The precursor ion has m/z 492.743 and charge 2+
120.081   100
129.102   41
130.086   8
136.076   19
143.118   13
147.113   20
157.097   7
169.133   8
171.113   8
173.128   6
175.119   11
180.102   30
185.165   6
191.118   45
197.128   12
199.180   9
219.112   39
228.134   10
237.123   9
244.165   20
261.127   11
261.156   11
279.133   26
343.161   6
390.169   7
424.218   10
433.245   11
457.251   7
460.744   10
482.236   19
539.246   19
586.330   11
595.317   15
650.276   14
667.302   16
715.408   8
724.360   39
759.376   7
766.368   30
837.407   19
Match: FAVQDYNK
How sure: confident
Not ruled out: -
PTMs: none | Calculated mass: 983.4712 Da | Explained intensity: 60% | Bonds covered: 7 of 7 | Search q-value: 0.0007
Peak identities: 147.113 -> y1, 261.156 -> y2, 424.218 -> y3, 539.246 -> y4, 667.302 -> y5, 766.368 -> y6, 837.407 -> y7, 219.112 -> b2, 129.102 -> y1-H2O, 130.086 -> y1-NH3, 650.276 -> y5-NH3, 191.118 -> a2, 143.118 -> int AV-CO, 171.113 -> int AV, 228.134 -> int VQ, 343.161 -> int VQD, 120.081 -> imm. F, 136.076 -> imm. Y

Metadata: Sample details: organism: human gut microbiota; material: fecal microbes (stool). The protease here was trypsin. The spectra come from Orbitrap Fusion, and fragmentation was by HCD.